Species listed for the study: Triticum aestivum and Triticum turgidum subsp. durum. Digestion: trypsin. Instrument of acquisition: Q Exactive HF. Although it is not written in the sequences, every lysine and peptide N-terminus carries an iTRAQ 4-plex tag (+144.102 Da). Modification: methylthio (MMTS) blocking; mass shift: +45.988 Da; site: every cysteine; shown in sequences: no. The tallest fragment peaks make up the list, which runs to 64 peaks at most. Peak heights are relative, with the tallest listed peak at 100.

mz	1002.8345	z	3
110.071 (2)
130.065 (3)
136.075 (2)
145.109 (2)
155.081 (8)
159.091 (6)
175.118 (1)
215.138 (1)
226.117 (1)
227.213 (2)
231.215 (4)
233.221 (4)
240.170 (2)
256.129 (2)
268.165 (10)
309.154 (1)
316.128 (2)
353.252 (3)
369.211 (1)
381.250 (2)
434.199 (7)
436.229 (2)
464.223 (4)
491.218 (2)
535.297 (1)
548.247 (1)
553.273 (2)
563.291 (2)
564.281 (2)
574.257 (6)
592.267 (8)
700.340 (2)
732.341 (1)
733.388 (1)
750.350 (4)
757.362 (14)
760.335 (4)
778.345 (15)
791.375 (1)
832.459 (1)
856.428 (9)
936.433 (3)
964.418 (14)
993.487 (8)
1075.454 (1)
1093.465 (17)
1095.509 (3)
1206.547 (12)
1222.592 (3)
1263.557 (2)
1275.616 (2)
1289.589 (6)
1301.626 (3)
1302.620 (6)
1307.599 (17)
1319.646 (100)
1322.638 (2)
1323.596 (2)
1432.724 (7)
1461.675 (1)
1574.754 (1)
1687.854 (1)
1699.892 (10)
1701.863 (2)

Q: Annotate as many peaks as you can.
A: 175.118 (y1); 553.273 (y5); 700.340 (y6); 757.362 (y7); 856.428 (y8); 993.487 (y9); 1222.592 (y12); 1319.646 (y13); 1432.724 (y14); 1699.892 (y17); 434.199 (b3); 491.218 (b4); 592.267 (b5); 778.345 (b6); 964.418 (b7); 1093.465 (b8); 1206.547 (b9); 1307.599 (b10); 1461.675 (b12); 1574.754 (b13); 1301.626 (y13-H2O); 1302.620 (y13-NH3); 574.257 (b5-H2O); 760.335 (b6-H2O); 1075.454 (b8-H2O); 1289.589 (b10-H2O); 1275.616 (b24-H2O^2); 750.350 (a6); 936.433 (a7); 155.081 (int. PG); 215.138 (int. LT); 226.117 (int. PGA); 256.129 (int. TPG); 268.165 (int. PGL); 316.128 (int. WE); 369.211 (int. LTPG); 381.250 (int. PGLI); 464.223 (int. PGATH); 563.291 (int. PGATHV); 110.071 (imm H); 136.075 (imm Y); 159.091 (imm W); 145.109 (whole tag)

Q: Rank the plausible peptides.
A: {"SSDGTWWELTPGLIPGATHVGFGGTYR": "very strong, 99%"}

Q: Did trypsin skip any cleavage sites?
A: No site was missed.

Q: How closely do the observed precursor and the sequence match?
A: Computed m/z 1002.8337, giving +0.8 ppm error.

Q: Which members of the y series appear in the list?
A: y1, y5, y6, y7, y8, y9, y12, y13, y14 and y17.

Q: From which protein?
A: rRNA N-glycosylase (TRITD_5Bv1G231210, A0A9R1AT10, Triticum turgidum), residues 93 to 119; it is shared, with other genes numbering 4.